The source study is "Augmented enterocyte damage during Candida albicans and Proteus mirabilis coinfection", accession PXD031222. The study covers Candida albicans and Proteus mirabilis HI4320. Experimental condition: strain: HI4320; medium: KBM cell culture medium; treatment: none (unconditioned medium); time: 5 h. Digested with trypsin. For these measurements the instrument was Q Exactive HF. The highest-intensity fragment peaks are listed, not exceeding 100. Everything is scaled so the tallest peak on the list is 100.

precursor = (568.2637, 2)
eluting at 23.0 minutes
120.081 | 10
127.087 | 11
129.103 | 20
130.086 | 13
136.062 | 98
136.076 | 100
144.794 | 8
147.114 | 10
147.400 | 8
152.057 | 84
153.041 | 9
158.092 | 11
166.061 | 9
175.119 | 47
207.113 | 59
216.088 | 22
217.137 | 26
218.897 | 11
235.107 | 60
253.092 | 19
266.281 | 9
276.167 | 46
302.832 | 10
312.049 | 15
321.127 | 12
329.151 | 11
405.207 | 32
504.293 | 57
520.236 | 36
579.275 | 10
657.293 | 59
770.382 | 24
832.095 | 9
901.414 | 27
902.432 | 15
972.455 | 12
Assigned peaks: immonium Y = 136.08, y1-NH3 = 158.09, y1 = 175.12, a2 = 207.11, b2 = 235.11, HD internal = 253.09, y2 = 276.17, y5++ = 329.15, y3 = 405.21, y4 = 520.24, y5 = 657.29, y6 = 770.38, y7 = 901.41, y8 = 972.46
Proposed peptides:
* YAMIHDETR (prob. 99%)
Molecular formula: C48H74N14O16S
Calculated monoisotopic mass: 1134.5128 Da
Share of listed intensity explained: 53%
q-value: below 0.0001
Protein: Oxidoreductase, Fe-S subunit (PMI0067, B4EU04)
Protein positions: 37-45
Organism: Proteus mirabilis
Stretches of unproven order: none